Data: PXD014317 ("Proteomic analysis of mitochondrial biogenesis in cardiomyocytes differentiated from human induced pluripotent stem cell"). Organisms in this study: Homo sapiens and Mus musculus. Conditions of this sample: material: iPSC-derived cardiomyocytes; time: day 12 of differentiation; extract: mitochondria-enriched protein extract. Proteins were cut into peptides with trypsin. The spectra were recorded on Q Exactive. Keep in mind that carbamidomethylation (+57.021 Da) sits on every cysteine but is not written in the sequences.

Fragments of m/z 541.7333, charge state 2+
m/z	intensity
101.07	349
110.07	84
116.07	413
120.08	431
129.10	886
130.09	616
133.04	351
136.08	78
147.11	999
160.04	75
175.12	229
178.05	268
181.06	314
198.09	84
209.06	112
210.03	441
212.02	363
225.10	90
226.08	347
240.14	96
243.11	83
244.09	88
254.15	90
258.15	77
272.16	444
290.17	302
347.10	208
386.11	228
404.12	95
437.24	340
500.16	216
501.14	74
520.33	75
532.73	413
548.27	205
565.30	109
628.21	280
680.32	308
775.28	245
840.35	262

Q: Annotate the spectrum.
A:
y1 +K 147.11
y2 +E(me) 290.17
y3 +F 437.24
y4 +Q 565.30
y5 +D 680.32
y6 +C 840.35
b2 +QN 243.11
y1-H2O 129.10
y1-NH3 130.09
y2-H2O 272.16
y4-NH3 548.27
b2-H2O 225.10
b2-NH3 226.08
b3-NH3 386.11
b4-H2O 500.16
b4-NH3 501.14
b5-H2O 628.21
b6-H2O 775.28
a1 101.07
parent-H2O 2+ 532.73
DQ internal 244.09
CDQ internal 404.12
Imm-F 120.08
Imm-C(cam) 133.04

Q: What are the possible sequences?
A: QNCDQFE(me)K, highly likely

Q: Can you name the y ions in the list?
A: y1, y2, y3, y4, y5 and y6.

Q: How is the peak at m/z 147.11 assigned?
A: Assignment for m/z 147.11: y1, i.e. the last residue (K), charge 1+.

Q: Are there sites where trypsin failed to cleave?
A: It has none.